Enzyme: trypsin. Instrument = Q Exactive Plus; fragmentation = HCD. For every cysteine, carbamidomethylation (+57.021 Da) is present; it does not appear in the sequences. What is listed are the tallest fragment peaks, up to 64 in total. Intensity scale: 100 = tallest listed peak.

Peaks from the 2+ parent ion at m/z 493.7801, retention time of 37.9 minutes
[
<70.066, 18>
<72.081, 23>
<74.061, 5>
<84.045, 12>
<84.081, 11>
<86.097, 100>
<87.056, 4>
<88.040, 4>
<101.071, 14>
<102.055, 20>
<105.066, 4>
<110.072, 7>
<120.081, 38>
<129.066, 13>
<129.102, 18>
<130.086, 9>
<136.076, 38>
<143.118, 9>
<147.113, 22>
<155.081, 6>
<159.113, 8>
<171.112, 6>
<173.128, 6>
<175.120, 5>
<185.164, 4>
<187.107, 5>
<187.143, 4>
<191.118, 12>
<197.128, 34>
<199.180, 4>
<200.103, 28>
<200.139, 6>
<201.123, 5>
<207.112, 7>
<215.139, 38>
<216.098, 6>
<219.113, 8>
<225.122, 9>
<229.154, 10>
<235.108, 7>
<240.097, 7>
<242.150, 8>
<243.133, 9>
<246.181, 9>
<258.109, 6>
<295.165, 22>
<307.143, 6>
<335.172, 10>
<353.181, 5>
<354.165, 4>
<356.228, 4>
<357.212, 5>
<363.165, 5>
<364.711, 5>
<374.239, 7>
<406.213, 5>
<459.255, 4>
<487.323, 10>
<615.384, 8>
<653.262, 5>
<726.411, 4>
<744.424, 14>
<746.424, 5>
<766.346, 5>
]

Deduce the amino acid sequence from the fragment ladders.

The precursor has m/z 493.7801 and charge 2+, which gives a neutral mass of 985.546 Da.

y ladder, read from the C-terminal end, beginning with water plus a proton (19.018):
y1 147.113: +128.095 = K
y2 246.181: +99.068 = V
y3 374.239: +128.058 = Q
y4 487.323: +113.084 = L/I
y5 615.384: +128.061 = Q
y6 744.424: +129.040 = E
From the last y ion up to MH+: 242.13 = a mass that would fit E + L/I, or K + N

Sequence with mass gaps: <242.13>EQLQVK. L stands for leucine or isoleucine, which have the same mass.

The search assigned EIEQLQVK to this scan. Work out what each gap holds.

The gap of 242.13 is EI, calculated 242.127.
Its calculated mass is 985.544 Da, and the precursor gives 985.546.

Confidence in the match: 99%
Ions assigned:
72.081 immonium V
84.045 immonium E-H2O
84.081 immonium K-NH3
86.097 immonium L/I
101.071 immonium Q
102.055 a1
129.102 y1-H2O
130.086 y1-NH3
147.113 y1
215.139 a2
225.122 b2-H2O
229.154 y2-NH3
243.133 b2
246.181 y2
354.165 b3-H2O
356.228 y3-H2O
357.212 y3-NH3
374.239 y3
487.323 y4
615.384 y5
726.411 y6-H2O
744.424 y6